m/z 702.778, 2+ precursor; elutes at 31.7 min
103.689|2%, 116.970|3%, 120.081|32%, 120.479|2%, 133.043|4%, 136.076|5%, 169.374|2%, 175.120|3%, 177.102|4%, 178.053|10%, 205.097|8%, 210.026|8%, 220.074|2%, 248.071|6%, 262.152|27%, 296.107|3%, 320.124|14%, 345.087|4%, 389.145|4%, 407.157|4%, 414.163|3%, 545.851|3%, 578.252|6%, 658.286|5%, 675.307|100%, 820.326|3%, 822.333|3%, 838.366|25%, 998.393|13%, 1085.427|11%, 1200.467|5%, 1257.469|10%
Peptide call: FGDSC[+57.0215]YPSNDSR, secure, 99%
Formula: C57H81N17O23S
Calculated monoisotopic mass: 1403.5412 Da
Explained intensity: 87%
Bond coverage: 9 of 11
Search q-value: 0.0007
Source protein: Protein-arginine deiminase type-4 (PADI4, Q9UM07)
Protein's organism: Homo sapiens
Neutral mass: 1403.541 Da
Residues whose order the peaks leave open: S8-D10
Interpreted peaks: 120.081 [imm F], 133.043 [imm C(cam)], 136.076 [imm Y], 175.120 [y1], 177.102 [a2], 205.097 [b2], 220.074 [internal SC[+57.0215]-CO], 248.071 [internal SC[+57.0215]], 262.152 [y2], 320.124 [b3], 389.145 [b4-H2O], 407.157 [b4], 414.163 [internal PSND], 578.252 [y5], 658.286 [y6-NH3], 675.307 [y6], 838.366 [y7], 998.393 [y8], 1085.427 [y9], 1200.467 [y10], 1257.469 [y11]

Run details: Peptides were generated by digestion with trypsin. The mass spectrometer used was Q Exactive, with HCD as the fragmentation method.